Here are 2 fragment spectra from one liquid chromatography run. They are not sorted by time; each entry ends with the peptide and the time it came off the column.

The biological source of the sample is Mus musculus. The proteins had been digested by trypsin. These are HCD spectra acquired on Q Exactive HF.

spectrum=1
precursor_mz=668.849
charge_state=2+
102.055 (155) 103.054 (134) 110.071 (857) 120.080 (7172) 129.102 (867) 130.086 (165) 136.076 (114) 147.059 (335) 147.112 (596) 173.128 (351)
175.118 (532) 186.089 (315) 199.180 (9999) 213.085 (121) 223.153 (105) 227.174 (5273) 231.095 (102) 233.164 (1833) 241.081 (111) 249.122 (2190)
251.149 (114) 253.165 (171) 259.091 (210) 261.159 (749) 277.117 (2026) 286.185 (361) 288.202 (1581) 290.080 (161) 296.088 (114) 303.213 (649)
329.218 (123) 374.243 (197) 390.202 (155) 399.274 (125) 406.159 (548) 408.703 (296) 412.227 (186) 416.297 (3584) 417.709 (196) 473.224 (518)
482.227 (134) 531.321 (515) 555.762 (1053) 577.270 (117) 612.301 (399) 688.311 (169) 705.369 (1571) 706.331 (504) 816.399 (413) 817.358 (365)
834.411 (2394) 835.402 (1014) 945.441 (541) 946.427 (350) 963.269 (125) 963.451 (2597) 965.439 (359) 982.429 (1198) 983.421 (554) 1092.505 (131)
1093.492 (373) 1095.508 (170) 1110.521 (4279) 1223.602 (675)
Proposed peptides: {"ILFEEC[Propionamide]DLRK": "90%"}
Ions assigned: 199.180 a2, 120.080 imm(F), 227.174 b2, 1110.521 y8, 416.297 y3, 963.451 y7, 834.411 y6, 249.122 internal FE-CO, 277.117 internal FE, 233.164 internal LF-CO, 705.369 y5, 555.762 y8^2+, 129.102 y1-H2O, 261.159 internal LF, 1223.602 y9, 303.213 y2, 147.112 y1, 406.159 internal FEE, 945.441 y7-H2O, 473.224 y7-H2O^2+, 531.321 y4, 816.399 y6-H2O, 612.301 y9^2+, 1093.492 y8-NH3, 286.185 y2-NH3, 946.427 y7-NH3, 408.703 y6-H2O^2+, 259.091 internal EE, 374.243 b3, 417.709 y6^2+, 130.086 y1-NH3, 290.080 internal C[Propionamide]D, 102.055 imm(E), 390.202 internal LFE, 482.227 y7^2+, 1092.505 y8-H2O, 399.274 y3-NH3, 241.081 internal EE-H2O, 231.095 internal EE-CO
Eluted at 18.5 min

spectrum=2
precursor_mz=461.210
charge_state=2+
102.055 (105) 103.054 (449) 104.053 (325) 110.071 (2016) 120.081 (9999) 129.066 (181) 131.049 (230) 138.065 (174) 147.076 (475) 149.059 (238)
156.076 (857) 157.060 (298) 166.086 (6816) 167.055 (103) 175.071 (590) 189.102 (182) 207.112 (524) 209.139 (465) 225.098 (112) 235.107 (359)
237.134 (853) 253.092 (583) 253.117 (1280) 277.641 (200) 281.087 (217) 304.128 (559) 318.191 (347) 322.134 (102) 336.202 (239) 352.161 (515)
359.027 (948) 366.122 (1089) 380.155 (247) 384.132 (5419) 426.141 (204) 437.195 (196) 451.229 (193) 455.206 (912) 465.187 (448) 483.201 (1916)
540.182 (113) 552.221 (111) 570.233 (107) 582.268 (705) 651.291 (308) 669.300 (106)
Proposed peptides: {"MDHVVSSF": "98%"}
Ions assigned: 120.081 imm(F), 166.086 y1, 384.132 b3, 110.071 imm(H), 483.201 b4, 253.117 y2, 366.122 b3-H2O, 455.206 a4, 237.134 internal HV, 582.268 b5, 175.071 internal SS, 253.092 internal DH, 352.161 internal DHV, 147.076 internal SS-CO, 209.139 internal HV-CO, 465.187 b4-H2O, 235.107 y2-H2O, 104.053 imm(M), 651.291 b6-H2O, 157.060 internal SS-H2O, 336.202 internal HVV, 451.229 internal DHVV, 225.098 internal DH-CO, 669.300 b6
Eluted at 17.6 min